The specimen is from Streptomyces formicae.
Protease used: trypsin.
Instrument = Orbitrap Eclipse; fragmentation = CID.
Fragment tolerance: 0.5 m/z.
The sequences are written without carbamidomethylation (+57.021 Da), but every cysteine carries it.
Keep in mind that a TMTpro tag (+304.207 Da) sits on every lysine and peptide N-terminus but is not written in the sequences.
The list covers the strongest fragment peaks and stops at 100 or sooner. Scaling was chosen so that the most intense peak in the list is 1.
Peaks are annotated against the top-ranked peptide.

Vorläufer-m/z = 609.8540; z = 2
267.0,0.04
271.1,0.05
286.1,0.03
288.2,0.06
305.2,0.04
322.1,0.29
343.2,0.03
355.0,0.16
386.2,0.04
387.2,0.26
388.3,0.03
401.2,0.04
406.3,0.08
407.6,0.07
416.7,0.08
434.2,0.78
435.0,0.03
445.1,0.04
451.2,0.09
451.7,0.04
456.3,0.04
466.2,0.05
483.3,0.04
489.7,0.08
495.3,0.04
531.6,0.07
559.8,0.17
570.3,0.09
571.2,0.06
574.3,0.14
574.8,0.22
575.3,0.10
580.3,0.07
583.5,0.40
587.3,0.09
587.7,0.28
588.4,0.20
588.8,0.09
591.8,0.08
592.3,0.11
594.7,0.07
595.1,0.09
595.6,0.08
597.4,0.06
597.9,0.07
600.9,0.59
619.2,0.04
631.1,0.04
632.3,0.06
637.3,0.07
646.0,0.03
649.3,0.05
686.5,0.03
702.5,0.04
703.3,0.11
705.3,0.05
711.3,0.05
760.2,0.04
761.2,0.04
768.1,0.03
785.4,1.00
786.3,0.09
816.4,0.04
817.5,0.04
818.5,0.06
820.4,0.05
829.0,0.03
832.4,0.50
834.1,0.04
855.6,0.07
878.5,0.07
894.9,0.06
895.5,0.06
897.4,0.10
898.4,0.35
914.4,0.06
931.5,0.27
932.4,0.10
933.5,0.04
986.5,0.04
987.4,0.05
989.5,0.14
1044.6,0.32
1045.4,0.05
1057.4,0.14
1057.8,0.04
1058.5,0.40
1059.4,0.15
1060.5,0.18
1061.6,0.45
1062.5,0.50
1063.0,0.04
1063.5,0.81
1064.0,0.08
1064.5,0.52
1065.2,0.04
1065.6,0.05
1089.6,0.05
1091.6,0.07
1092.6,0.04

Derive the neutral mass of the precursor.
First m/z − 1.00728, then × 2: 1217.693 Da.

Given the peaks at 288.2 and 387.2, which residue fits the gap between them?
Gap: 99.0 | Match: valine (V) | Residue mass: 99.1

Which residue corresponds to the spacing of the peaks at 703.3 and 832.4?
The peaks are 129.1 apart, matching glutamate (E) with residue mass 129.0.

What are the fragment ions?
271.1: y2-NH3 | 288.2: y2 | 387.2: y3 | 388.3: y3 isotope | 406.3: a1 | 434.2: b1 | 570.3: y5-NH3 | 587.3: y5 | 600.9: prec-H2O++ | 632.3: b3 | 703.3: b4 | 785.4: y7 | 786.3: y7 isotope | 832.4: b5 | 931.5: b6 | 932.4: b6 isotope | 1044.6: b7

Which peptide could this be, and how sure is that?
EPTAEVLR
Match confidence: 99%

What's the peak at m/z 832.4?
The annotation at m/z 832.4 is b5, which stands for the first 5 residues (EPTAE), charge 1+.

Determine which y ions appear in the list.
y2, y3, y5 and y7.

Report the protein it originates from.
1-acyl-sn-glycerol-3-phosphate acyltransferase (KY5_5736, A0A291QGZ5), residues 195 to 202.

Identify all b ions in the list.
b1, b3, b4, b5, b6 and b7.